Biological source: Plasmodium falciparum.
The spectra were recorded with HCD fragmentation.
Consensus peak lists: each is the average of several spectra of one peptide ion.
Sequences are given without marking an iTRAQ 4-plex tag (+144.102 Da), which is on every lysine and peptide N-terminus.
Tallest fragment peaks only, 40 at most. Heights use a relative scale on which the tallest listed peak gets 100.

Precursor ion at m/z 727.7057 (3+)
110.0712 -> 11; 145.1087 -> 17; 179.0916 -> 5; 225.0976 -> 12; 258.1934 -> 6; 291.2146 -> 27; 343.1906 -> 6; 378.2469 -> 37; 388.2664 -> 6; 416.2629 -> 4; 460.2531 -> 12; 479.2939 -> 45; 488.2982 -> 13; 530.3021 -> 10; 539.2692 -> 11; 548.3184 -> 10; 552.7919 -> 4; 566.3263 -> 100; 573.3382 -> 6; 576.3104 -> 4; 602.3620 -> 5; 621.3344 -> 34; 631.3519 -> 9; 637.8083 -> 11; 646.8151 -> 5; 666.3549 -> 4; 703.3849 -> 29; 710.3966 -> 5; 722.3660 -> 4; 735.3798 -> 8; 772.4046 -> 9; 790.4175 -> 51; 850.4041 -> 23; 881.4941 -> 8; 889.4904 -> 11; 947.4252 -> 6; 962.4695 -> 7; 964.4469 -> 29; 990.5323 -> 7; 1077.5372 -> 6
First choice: LFTDNDNLNTVSHSTSK, 0.99
Modified residues: only the fixed ones | Formula: C87[13C]6H149N25[15N]2O33 | Bonds covered: 14 of 16 | Residues the ladder does not order: F2-D4
Ions assigned: 291.2146 y1, 378.2469 y2, 479.2939 y3, 566.3263 y4, 703.3849 y5, 790.4175 y6, 889.4904 y7, 990.5323 y8, 552.7919 y9++, 666.3549 y11++, 962.4695 y16++, 258.1934 b1, 621.3344 b4, 735.3798 b5, 850.4041 b6, 964.4469 b7, 1077.5372 b8, 548.3184 y4-H2O, 343.1906 y5-H2O++, 772.4046 y6-H2O, 488.2982 b3-H2O, 947.4252 b7-NH3, 225.0976 SH internal, 110.0712 imm H, 145.1087 cleaved tag